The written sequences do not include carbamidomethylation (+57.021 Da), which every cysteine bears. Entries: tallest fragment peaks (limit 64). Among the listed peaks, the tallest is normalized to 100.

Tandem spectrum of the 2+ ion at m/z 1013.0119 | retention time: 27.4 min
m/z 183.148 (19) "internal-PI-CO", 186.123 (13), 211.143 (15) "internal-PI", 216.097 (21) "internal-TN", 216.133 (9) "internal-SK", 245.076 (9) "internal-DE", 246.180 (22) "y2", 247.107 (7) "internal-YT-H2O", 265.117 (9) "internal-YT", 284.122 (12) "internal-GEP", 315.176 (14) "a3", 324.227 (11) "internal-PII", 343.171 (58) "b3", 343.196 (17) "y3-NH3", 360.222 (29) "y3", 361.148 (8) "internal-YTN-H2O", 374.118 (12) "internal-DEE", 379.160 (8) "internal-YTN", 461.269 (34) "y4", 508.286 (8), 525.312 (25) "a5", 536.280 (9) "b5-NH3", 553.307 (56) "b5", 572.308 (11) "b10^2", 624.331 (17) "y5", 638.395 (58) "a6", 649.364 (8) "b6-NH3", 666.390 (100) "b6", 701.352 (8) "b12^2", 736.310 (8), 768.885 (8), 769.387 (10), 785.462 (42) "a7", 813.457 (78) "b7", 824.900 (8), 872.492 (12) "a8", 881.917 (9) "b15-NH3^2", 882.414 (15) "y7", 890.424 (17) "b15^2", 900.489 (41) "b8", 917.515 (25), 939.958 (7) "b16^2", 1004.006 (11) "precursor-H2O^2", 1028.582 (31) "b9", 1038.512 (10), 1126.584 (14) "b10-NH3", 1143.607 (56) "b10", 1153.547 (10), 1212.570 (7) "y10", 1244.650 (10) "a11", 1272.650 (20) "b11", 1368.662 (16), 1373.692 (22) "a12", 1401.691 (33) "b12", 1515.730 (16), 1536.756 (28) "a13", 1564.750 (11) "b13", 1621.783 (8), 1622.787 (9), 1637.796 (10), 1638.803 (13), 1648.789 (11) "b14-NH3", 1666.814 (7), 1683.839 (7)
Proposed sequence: RGEPIIFSKDEEYTNVK [99%]
Calculated monoisotopic mass: 2024.0215 Da | Precursor error: -6.0 ppm | Share of listed intensity explained: 85% | Backbone bonds with an ion: 13 of 16 | Protein: acetyl-CoA C-acetyltransferase (Fjoh_4612, A5FB08) | Precursor neutral mass: 2024.009 Da | Order not fixed by the main ion series: R1-E3, P4-I5

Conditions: Taxonomy: Flavobacterium johnsoniae UW101. Cleaved with trypsin. What were the spectra measured on? Orbitrap Fusion Lumos.